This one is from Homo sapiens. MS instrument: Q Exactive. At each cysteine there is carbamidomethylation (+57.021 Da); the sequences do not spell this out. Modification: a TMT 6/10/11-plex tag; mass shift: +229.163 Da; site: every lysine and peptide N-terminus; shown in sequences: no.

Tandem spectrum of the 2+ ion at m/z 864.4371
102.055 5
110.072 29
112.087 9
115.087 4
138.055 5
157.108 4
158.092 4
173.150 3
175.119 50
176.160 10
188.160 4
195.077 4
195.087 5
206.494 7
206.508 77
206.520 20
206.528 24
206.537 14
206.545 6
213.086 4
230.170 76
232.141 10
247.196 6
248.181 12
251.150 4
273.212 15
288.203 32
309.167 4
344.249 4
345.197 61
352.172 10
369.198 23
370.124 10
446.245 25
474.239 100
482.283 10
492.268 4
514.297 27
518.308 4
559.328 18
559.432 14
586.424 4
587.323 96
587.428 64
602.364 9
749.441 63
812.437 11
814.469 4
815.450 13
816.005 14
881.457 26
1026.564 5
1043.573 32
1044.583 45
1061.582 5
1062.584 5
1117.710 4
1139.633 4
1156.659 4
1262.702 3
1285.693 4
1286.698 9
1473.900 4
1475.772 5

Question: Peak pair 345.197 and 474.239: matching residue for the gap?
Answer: The gap equals 129.042 and corresponds to glutamate (E), which has a residue mass of 129.043.

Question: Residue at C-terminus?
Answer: Arginine, symbol R.

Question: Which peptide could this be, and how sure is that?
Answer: DELPQS[Phospho]PGLIHGR (0.99)

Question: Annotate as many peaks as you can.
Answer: [(102.055, "immonium E"), (110.072, "immonium H"), (112.087, "immonium R-17"), (157.108, "y1-18"), (158.092, "y1-17"), (175.119, "y1"), (195.087, "int(HG)"), (230.170, "intact tag"), (232.141, "y2"), (251.150, "int(IH)"), (345.197, "b1"), (352.172, "y3-17"), (369.198, "y3"), (446.245, "a2"), (474.239, "b2"), (482.283, "y4"), (518.308, "int(PGLIH)"), (559.328, "a3"), (587.323, "b3"), (749.441, "y7"), (812.437, "b5"), (815.450, "precursor-98^2+"), (881.457, "b6-98"), (1043.573, "y10-98"), (1156.659, "y11-98"), (1285.693, "y12-98")]

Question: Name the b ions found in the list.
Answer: b1, b2, b3 and b5.